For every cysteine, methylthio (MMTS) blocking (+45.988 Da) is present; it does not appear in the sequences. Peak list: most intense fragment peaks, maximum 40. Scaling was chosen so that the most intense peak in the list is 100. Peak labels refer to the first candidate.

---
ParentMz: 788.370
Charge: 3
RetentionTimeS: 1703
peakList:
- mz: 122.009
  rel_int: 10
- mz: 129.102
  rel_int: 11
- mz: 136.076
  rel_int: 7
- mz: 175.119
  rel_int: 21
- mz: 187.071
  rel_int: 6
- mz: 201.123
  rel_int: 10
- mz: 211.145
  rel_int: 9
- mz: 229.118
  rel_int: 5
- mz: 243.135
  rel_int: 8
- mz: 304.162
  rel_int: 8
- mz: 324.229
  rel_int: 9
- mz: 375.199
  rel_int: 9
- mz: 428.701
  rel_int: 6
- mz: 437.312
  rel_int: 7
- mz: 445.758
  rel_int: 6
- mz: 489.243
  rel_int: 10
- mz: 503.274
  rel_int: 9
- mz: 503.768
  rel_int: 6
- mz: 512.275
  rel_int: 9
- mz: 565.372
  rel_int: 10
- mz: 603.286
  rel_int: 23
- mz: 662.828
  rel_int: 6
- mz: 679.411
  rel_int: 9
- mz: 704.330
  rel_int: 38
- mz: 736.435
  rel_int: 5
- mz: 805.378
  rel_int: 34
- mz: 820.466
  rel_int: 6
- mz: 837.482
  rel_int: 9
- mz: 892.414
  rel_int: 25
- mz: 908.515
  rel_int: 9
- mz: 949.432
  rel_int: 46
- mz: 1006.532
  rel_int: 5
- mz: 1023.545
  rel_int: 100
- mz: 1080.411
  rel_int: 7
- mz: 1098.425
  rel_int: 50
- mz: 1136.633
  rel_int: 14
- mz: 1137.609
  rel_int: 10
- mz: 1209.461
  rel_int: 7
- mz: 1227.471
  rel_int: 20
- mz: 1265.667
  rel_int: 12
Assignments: 175.119 is y1 +R, 304.162 is y2 +E, 375.199 is y3 +A, 489.243 is y4 +N, 603.286 is y5 +N, 704.330 is y6 +T, 805.378 is y7 +T, 892.414 is y8 +S, 949.432 is y9 +G, 1098.425 is y10 +C, 1227.471 is y11 +E, 211.145 is b2 +IP, 324.229 is b3 +L, 437.312 is b4 +I, 565.372 is b5 +Q, 679.411 is b6 +N, 736.435 is b7 +G, 837.482 is b8 +T, 908.515 is b9 +A, 1023.545 is b10 +D, 1136.633 is b11 +L, 1265.667 is b12 +E, 1080.411 is y10-H2O, 1209.461 is y11-H2O, 820.466 is b8-NH3, 1006.532 is b10-NH3, 187.071 is AD internal, 201.123 is DL-CO internal, 229.118 is DL internal, 243.135 is LE internal
Ranking:
1) IPLIQNGTADLECGSTTNNAER - 99%
Mods: only the fixed ones; Theoretical neutral mass: 2362.0893 Da; Matched intensity: 87%; Cleavages seen: 20 of 21; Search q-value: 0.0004; Residues the ladder does not order: I1-P2

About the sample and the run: Peptides were produced with trypsin as the protease. The fragmentation method was HCD, and the measurements were made on Orbitrap Exploris 480.